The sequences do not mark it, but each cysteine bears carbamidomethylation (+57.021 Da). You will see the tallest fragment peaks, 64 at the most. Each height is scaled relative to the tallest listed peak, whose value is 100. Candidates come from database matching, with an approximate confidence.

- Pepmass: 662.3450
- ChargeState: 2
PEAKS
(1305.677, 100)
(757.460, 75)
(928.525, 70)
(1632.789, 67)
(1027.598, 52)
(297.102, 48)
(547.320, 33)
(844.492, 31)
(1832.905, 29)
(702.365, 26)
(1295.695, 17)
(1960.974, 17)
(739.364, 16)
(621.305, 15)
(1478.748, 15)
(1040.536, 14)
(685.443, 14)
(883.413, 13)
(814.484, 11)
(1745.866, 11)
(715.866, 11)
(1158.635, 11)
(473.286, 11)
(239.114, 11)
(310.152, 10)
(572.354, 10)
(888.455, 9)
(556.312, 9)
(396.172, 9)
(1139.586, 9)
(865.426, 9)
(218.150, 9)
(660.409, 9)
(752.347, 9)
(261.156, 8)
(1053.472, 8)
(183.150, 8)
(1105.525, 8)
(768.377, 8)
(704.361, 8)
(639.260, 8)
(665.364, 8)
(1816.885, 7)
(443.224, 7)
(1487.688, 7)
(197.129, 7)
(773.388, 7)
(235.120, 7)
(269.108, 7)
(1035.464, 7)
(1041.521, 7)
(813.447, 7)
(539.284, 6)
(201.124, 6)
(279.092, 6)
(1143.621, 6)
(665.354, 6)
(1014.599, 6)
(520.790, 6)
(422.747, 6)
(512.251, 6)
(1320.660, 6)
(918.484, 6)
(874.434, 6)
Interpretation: (+27.99)-HMVNELVANLR
Estimated probability: 0.65
Precursor neutral mass: 1322.675 Da
What each peak is:
473.29: y4+
572.35: y5+
685.44: y6+
814.48: y7+
928.53: y8+
1027.60: y9+
1158.64: y10+
297.10: b2+
396.17: b3+
639.26: b5+
752.35: b6+
279.09: b2-H2O+
269.11: a2+

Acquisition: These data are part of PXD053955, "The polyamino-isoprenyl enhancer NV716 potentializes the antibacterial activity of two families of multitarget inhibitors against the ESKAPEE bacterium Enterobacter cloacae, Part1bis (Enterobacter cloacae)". Taxon: Enterobacter cloacae. Conditions of this sample: strain: ATCC 23355; material: cell lysate; extract: streptavidin enrichment of click-labelled proteins. Peptides were generated by digestion with trypsin. The measurements were made on Q Exactive Plus. The peak lists were processed by MaxQuant, which moves fragments of known charge to their 1+ m/z.